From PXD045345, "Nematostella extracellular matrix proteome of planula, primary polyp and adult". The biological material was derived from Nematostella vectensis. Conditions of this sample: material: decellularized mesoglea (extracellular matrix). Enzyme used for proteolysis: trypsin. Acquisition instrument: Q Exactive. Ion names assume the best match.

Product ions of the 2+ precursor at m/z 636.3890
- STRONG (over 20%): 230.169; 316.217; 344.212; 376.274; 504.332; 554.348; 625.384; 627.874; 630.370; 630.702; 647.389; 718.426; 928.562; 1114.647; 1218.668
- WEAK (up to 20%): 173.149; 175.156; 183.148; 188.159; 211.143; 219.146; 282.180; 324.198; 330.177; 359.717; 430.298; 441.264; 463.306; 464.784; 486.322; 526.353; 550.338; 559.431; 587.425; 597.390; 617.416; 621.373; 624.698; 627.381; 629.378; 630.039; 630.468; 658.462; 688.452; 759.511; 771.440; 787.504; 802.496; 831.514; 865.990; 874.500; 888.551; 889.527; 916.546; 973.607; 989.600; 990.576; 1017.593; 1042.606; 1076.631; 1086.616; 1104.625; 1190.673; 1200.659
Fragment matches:
376.274: y1+ +K[TMT6plex]
463.306: y2+ +S
550.338: y3+ +S
647.389: y4+ +P
324.198: y4++
718.426: y5+ +A
359.717: y5++
831.514: y6+ +I
928.562: y7+ +P
464.784: y7++
344.212: b1+ +[TMT6plex]-N
441.264: b2+ +P
554.348: b3+ +I
625.384: b4+ +A
629.378: y4-H2O+
630.370: y4-NH3+
316.217: a1+
526.353: a3+
597.390: a4+
627.381: p-H2O++
627.874: p-NH3++
183.148: PI-CO internal
211.143: PI internal
282.180: PIA internal
230.169: whole tag
Best candidate: [TMT6plex]-NPIAPSSK[TMT6plex]
ID confidence: near certain
Mods: a TMT 6/10/11-plex tag on the N-terminus and a TMT 6/10/11-plex tag on K8 | Formula: C51[13C]8H100N12[15N]2O16 | Error: -1.3 ppm | Intensity explained: 63% | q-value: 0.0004 | From protein: HEBP2 protein (NEMVEDRAFT_v1g125664, A7SP48) | Precursor neutral mass: 1270.763 Da | Order not fixed by the main ion series: none